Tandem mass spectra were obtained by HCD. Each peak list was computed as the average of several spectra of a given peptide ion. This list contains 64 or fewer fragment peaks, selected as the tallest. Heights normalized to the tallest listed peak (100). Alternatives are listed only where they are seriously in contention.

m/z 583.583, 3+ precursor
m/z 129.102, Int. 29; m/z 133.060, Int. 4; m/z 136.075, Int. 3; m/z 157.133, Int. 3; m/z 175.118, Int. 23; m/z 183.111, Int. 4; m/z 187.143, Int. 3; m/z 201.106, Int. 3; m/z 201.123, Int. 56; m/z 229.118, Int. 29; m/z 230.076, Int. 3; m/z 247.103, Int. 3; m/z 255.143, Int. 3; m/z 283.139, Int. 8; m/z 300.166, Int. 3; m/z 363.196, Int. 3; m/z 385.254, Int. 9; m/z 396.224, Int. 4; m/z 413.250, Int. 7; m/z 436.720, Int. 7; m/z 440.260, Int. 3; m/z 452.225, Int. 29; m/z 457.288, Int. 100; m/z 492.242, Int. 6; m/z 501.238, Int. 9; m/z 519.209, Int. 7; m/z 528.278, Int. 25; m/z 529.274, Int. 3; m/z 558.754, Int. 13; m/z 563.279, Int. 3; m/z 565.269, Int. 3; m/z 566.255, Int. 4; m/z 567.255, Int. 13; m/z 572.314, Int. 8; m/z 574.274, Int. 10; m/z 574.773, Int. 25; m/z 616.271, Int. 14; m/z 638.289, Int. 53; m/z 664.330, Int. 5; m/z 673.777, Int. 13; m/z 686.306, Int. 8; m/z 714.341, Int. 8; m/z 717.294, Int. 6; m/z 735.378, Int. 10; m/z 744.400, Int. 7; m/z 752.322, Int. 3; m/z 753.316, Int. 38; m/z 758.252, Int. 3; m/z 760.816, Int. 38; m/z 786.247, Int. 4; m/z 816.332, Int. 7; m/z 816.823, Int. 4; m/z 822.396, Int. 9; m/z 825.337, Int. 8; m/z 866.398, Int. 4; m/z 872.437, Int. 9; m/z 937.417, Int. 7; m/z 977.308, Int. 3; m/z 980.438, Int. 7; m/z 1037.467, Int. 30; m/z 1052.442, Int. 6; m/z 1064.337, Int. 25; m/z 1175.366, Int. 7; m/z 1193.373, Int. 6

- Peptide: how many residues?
  15 residues long.

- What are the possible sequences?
  VESSDN(+0.98)DEHYDPGKR
Estimated probability: 99%

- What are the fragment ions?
  136.075 imm(Y) | 175.118 y1 | 201.123 a2 | 229.118 b2 | 436.720 y7(2+) | 440.260 y4-NH3 | 457.288 y4 | 492.242 y8-H2O(2+) | 501.238 y8(2+) | 558.754 y9(2+) | 572.314 y5 | 616.271 y10(2+) | 673.777 y11(2+) | 717.294 y12(2+) | 735.378 y6 | 760.816 y13(2+) | 816.332 y14-H2O(2+) | 816.823 y14-NH3(2+) | 825.337 y14(2+) | 872.437 y7